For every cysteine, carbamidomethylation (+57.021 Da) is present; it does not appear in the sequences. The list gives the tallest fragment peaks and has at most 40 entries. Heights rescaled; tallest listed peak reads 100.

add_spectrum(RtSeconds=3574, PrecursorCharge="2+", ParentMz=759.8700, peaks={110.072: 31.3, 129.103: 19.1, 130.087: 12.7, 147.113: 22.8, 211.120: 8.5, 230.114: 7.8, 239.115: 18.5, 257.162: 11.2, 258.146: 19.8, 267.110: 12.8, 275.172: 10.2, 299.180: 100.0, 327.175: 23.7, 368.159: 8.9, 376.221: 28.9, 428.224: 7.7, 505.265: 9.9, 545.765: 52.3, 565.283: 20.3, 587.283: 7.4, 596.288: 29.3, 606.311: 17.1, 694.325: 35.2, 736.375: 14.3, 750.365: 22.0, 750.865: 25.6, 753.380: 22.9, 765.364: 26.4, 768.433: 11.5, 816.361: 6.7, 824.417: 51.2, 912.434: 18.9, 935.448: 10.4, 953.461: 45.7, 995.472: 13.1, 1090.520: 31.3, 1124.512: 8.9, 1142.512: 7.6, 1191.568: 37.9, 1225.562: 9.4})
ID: [Acetyl]-CLIHEAFTETQK
Reliability: secure, 99%
Modifications: acetylation on the N-terminus | Chemical formula: C66H103N17O22S | Matched intensity: 52% | Cleavages seen: 9 of 11 | Protein: Protein Smaug homolog 1 (SAMD4A, Q9UPU9) | Position in protein: 528-539 | Organism: Homo sapiens | Observed mass: 1517.725 Da | Order not fixed by the main ion series: C1-I3
Labelled peaks: 110.072 [imm H] | 129.103 [y1-H2O] | 130.087 [y1-NH3] | 147.113 [y1] | 230.114 [internal TQ] | 239.115 [internal HE-CO] | 257.162 [y2-H2O] | 258.146 [y2-NH3] | 267.110 [internal HE] | 275.172 [y2] | 376.221 [y3] | 505.265 [y4] | 545.765 [y9^2] | 606.311 [y5] | 750.865 [prec-H2O^2] | 753.380 [y6] | 824.417 [y7] | 935.448 [y8-H2O] | 953.461 [y8] | 1090.520 [y9]

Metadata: Sample: Homo sapiens. Protein cleavage by trypsin. These are HCD spectra.